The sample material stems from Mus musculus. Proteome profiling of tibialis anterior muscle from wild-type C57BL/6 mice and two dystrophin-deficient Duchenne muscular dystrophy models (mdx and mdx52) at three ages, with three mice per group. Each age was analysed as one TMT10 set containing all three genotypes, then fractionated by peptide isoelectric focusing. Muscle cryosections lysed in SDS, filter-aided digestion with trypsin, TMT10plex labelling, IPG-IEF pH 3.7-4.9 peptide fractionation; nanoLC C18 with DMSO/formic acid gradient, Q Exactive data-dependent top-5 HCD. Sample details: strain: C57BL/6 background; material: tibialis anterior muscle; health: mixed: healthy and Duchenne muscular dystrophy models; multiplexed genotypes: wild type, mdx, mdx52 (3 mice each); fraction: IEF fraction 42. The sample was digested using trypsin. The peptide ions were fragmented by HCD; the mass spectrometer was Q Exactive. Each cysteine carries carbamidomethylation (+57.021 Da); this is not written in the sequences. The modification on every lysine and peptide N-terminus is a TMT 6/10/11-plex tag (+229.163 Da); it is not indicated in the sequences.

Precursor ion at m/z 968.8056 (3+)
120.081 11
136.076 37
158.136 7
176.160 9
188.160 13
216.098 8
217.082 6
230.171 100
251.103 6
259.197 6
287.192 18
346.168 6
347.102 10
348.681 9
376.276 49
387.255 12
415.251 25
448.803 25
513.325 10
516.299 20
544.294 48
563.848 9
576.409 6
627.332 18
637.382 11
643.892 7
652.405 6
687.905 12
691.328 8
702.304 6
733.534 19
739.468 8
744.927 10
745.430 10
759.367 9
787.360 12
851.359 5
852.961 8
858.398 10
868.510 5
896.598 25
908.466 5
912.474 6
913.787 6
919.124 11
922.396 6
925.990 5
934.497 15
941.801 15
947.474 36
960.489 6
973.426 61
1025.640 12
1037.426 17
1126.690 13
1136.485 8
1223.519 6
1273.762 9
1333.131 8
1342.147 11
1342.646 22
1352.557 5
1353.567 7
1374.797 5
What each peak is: imm. F = 120.081 | imm. Y = 136.076 | internal NT = 216.098 | internal SE = 217.082 | intact tag = 230.171 | internal YS = 251.103 | a1 = 259.197 | b1 = 287.192 | internal CAD = 347.102 | y1 = 376.276 | a2 = 387.255 | b2 = 415.251 | y3++ = 448.803 | y4++ = 513.325 | a3 = 516.299 | b3 = 544.294 | y5++ = 563.848 | b4-CH4SO = 627.332 | y6++ = 637.382 | y7++ = 687.905 | b4 = 691.328 | y2 = 733.534 | y8++ = 744.927 | y8++ isotope = 745.430 | b5-CH4SO = 787.360 | b5 = 851.359 | y10++ = 852.961 | b6-CH4SO = 858.398 | y3 = 896.598 | b6 = 922.396 | y11-NH3++ = 925.990 | y11++ = 934.497 | parent-CH4SO+++ = 947.474 | b7-CH4SO = 973.426 | y4 = 1025.640 | b7 = 1037.426 | y5 = 1126.690 | b8-CH4SO = 1136.485 | b9-CH4SO = 1223.519 | y6 = 1273.762 | b10-CH4SO = 1352.557 | b10-CH4SO isotope = 1353.567 | y7 = 1374.797
Ranked matches:
1. GQEM[Oxidation]CADYSENTFTEYKK	99%
Calculated mass: 2903.3926 Da
Precursor error: +0.8 ppm
Bond coverage: 16 of 17
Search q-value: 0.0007
From protein: Vitamin D-binding protein (Gc, P21614)
Position in protein: 403-420